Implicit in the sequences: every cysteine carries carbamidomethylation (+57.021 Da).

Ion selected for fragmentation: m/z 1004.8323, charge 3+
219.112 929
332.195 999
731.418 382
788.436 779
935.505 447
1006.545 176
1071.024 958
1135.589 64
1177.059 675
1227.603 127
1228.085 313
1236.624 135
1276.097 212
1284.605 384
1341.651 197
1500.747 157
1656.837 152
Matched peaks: {"731.418": "y7", "788.436": "y8", "935.505": "y9", "1006.545": "y10", "1135.589": "y11", "1236.624": "y12", "1500.747": "y14", "1656.837": "y16", "1071.024": "y20++", "1177.059": "y22++", "1227.603": "y23++", "1284.605": "y24++", "219.112": "b2", "332.195": "b3", "1276.097": "y24-NH3++"}
Sequence: FALLNTPDPSYHGVTYTEAFGPAAFIGR
Confidence: 99%
Formula: C141H202N34O40
Theoretical neutral mass: 3011.4818 Da
Share of listed intensity explained: 93%
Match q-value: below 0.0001
Neutral mass: 3011.475 Da
Order not fixed by the main ion series: F1-A2, P7-D8, P9-H12, G13-V14, T15-Y16, P22-R28

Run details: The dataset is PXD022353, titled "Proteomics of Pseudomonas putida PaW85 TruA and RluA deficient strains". The sample derives from Pseudomonas putida KT2440. Sample conditions: strain: PaW85 (KT2440 isogenic); material: whole cells; genotype: wild type; medium: M9 glucose + casamino acids; time: mid-log phase. Protease: trypsin. The measurements were made on LTQ Orbitrap XL.